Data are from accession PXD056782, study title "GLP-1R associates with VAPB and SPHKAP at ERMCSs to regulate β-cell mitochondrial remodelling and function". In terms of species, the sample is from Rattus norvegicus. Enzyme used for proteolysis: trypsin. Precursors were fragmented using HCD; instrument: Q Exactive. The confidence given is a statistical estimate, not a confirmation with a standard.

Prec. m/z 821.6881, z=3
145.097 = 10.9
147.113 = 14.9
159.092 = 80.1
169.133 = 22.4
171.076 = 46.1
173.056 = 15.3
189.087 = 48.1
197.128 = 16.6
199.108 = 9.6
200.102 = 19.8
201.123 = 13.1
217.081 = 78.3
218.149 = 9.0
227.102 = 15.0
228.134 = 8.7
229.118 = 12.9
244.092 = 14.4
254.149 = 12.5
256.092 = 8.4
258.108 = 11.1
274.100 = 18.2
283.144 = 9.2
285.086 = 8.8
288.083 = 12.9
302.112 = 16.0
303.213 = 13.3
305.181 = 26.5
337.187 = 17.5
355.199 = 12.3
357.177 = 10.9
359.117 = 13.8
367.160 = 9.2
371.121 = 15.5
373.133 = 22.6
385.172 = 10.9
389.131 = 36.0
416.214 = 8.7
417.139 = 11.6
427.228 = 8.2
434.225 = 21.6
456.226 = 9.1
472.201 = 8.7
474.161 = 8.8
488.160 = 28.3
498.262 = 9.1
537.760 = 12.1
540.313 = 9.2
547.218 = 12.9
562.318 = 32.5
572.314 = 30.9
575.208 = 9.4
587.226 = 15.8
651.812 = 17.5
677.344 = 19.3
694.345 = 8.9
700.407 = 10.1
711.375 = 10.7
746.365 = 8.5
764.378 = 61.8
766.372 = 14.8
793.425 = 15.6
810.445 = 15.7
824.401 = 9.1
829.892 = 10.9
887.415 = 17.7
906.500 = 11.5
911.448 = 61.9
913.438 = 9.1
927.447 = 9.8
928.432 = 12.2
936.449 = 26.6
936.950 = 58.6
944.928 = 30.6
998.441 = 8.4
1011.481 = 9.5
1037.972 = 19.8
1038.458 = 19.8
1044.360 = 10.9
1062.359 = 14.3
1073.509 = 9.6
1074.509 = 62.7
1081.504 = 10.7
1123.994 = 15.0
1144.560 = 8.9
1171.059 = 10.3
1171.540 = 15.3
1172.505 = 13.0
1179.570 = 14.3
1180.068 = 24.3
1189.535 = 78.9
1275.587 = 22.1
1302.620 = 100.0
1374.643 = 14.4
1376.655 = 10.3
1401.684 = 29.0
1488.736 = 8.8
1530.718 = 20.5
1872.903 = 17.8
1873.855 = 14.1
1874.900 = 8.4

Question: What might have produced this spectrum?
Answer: TDGDWDDQEVLDYFSDKESAK
Probability correct: 99%
Other candidates: nothing close

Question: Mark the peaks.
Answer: 147.113 y(1), 218.149 y(2), 305.181 y(3), 434.225 y(4), 562.318 y(5), 677.344 y(6), 764.378 y(7), 911.448 y(8), 456.226 y(8)^2, 1074.509 y(9), 537.760 y(9)^2, 1189.535 y(10), 1302.620 y(11), 651.812 y(11)^2, 1401.684 y(12), 1530.718 y(13), 829.892 y(14)^2, 887.415 y(15)^2, 944.928 y(16)^2, 1037.972 y(17)^2, 1123.994 y(19)^2, 217.081 b(2), 274.100 b(3), 389.131 b(4), 575.208 b(5), 1062.359 b(9), 201.123 y(2)-NH3, 416.214 y(4)-H2O, 746.365 y(7)-H2O, 1171.540 y(10)-H2O, 1172.505 y(10)-NH3, 256.092 b(3)-H2O, 371.121 b(4)-H2O, 1044.360 b(9)-H2O, 189.087 a(2), 173.056 internal DG, 229.118 internal EV, 244.092 internal DQ, 258.108 internal QE, 288.083 internal DGD, 302.112 internal DW, 357.177 internal QEV, 359.117 internal DDQ, 373.133 internal DQE, 417.139 internal DWD, 472.201 internal DQEV, 474.161 internal DGDW, 488.160 internal DDQE, 159.092 imm(W)